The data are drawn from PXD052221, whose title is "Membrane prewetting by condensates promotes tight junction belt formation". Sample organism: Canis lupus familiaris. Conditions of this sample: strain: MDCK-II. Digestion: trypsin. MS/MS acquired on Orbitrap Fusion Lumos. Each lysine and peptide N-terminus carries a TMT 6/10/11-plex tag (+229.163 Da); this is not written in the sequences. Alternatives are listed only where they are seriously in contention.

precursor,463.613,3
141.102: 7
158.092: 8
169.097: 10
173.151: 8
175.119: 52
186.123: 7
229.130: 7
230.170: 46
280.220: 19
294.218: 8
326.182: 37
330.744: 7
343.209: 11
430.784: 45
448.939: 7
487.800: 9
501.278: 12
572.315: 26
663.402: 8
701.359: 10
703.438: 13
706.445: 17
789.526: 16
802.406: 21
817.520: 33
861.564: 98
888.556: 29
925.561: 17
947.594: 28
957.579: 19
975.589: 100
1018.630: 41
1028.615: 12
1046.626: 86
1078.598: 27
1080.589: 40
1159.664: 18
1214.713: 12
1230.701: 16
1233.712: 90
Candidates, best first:
* KTEASAPAR | near certain
Modified residues: only the fixed ones
Formula: C54[13C]8H107N15[15N]2O18
Calculated mass: 1387.8189 Da
Organism: Canis lupus
Measured neutral mass: 1387.817 Da
Order not fixed by the main ion series: P7-A8
Marked peaks: 141.102 -> int AP-CO, 158.092 -> y1-NH3, 169.097 -> int AP, 175.119 -> y1, 229.130 -> y2-NH3, 230.170 -> tag ion, 294.218 -> b1^2, 326.182 -> y3-NH3, 343.209 -> y3, 501.278 -> y5, 572.315 -> y6, 701.359 -> y7, 789.526 -> a3, 802.406 -> y8, 817.520 -> b3, 888.556 -> b4, 947.594 -> a5, 957.579 -> b5-H2O, 975.589 -> b5, 1018.630 -> a6, 1028.615 -> b6-H2O, 1046.626 -> b6, 1214.713 -> b8